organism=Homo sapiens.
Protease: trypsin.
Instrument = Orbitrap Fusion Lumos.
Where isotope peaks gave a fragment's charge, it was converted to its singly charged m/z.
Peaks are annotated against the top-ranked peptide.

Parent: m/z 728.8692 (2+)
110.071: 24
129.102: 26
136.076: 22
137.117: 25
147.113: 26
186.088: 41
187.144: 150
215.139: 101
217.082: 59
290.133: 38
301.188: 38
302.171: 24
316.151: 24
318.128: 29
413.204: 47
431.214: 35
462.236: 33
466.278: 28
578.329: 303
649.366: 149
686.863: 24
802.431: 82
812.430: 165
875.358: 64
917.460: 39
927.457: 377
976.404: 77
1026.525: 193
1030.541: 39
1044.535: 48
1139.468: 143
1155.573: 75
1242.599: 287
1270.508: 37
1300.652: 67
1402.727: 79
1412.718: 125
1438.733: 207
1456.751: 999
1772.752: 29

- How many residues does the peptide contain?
  The peptide has 14 residues.

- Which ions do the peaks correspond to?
  578.329: y6+
649.366: y7+
812.430: y8+
927.457: y9+
1026.525: y10+
1155.573: y11+
1242.599: y12+
215.139: b2+
302.171: b3+
431.214: b4+
413.204: b4-H2O+
187.144: a2+
217.082: int. SE
316.151: int. SEV
136.076: immonium Y

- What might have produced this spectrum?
  TLSEVDYAPAGPAR[+10.0083] 0.99

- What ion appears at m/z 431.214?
  m/z 431.214 corresponds to b4+, i.e. the first 4 residues (TLSE), charge 1+.